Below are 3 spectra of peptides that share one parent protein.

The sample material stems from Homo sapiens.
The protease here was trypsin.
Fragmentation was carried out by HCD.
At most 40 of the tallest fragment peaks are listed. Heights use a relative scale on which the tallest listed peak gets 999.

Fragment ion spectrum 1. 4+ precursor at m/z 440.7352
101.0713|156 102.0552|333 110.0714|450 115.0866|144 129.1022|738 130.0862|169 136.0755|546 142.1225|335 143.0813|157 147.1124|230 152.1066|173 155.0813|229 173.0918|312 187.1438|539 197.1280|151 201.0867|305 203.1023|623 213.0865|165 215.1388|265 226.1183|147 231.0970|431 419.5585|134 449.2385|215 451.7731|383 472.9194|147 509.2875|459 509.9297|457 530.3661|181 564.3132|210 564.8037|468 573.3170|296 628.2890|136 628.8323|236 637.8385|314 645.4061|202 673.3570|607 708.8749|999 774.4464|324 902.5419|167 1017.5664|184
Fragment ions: 147.1124 y1 +K, 645.4061 y6, 774.4464 y7 +E, 902.5419 y8 +K, 451.7731 y8 2+, 1017.5664 y9 +N[+0.9840], 509.2875 y9 2+, 573.3170 y10 2+ +Q, 637.8385 y11 2+ +E, 673.3570 y12 2+ +A, 449.2385 y12 3+, 708.8749 y13 2+ +A, 472.9194 y13 3+, 215.1388 b2 +LT, 129.1022 y1-H2O, 130.0862 y1-NH3, 564.3132 y10-H2O 2+, 564.8037 y10-NH3 2+, 628.8323 y11-H2O 2+, 197.1280 b2-H2O, 187.1438 a2, 115.0866 int AA-CO, 143.0813 int AA, 173.0918 int EA-CO, 201.0867 int EA, 203.1023 int TE-CO, 213.0865 int TE-H2O, 231.0970 int TE, 101.0713 imm Q, 102.0552 imm E
Possible identities: {"LTEAAEQN[+0.9840]KEAIRSAK": 0.99}

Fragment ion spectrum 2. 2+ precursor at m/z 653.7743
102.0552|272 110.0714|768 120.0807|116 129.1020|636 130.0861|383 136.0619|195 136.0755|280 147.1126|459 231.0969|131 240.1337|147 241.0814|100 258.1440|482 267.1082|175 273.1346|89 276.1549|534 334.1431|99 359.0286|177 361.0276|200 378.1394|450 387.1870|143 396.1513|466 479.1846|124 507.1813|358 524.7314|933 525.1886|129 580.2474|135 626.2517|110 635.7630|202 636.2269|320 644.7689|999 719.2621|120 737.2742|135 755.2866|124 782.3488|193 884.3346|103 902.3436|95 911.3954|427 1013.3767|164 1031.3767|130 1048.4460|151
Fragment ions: 147.1126 y1 +K, 276.1549 y2 +E, 782.3488 y6, 911.3954 y7 +E, 1048.4460 y8 +H, 524.7314 y8 2+, 396.1513 b3 +EEH, 525.1886 b4 +E, 755.2866 b6 +ET, 378.1394 b6 2+, 902.3436 b7 +F, 1031.3767 b8 +E, 129.1020 y1-H2O, 130.0861 y1-NH3, 258.1440 y2-H2O, 387.1870 y3-H2O, 580.2474 y9-H2O 2+, 241.0814 b2-H2O, 507.1813 b4-H2O, 636.2269 b5-H2O, 737.2742 b6-H2O, 884.3346 b7-H2O, 1013.3767 b8-H2O, 102.0552 a1, 231.0969 a2, 644.7689 prec-H2O 2+, 267.1082 int EH, 110.0714 imm H, 120.0807 imm F
Possible identities: {"EEHEETFEEK": 0.99}

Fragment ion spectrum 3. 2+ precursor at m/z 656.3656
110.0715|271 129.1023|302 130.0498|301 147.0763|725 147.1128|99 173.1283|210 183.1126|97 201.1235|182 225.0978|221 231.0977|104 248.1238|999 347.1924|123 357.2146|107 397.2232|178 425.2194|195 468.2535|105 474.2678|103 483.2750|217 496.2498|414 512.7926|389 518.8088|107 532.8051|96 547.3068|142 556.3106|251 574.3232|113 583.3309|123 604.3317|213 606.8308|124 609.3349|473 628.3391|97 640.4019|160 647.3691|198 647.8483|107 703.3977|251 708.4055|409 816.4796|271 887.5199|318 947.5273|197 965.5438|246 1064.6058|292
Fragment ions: 147.0763 y1 +Q, 248.1238 y2 +T, 347.1924 y3 +V, 604.3317 y5 +KE, 703.3977 y6 +V, 816.4796 y7 +I, 887.5199 y8 +A, 512.7926 y9 2+ +H, 556.3106 y10 2+ +S, 606.8308 y11 2+ +T, 201.1235 b2 +VT, 425.2194 b4 +SH, 496.2498 b5 +A, 609.3349 b6 +I, 708.4055 b7 +V, 965.5438 b9 +KE, 483.2750 b9 2+, 1064.6058 b10 +V, 532.8051 b10 2+, 583.3309 b11 2+ +T, 130.0498 y1-NH3, 231.0977 y2-NH3, 547.3068 y10-H2O 2+, 183.1126 b2-H2O, 947.5273 b9-H2O, 474.2678 b9-H2O 2+, 574.3232 b11-H2O 2+, 173.1283 a2, 468.2535 a5, 647.3691 prec-H2O 2+, 647.8483 prec-NH3 2+, 225.0978 int SH, 357.2146 int VKE, 110.0715 imm H
Possible identities: {"VTSHAIVKEVTQ": 0.99}

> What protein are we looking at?
Neurofilament medium polypeptide (NEFM, P07197).

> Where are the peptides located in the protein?
LTEAAEQNKEAIRSAK (299-314), EEHEETFEEK (884-893), VTSHAIVKEVTQ (903-914).

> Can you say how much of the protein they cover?
Of 916 residues, they cover 38 (4%).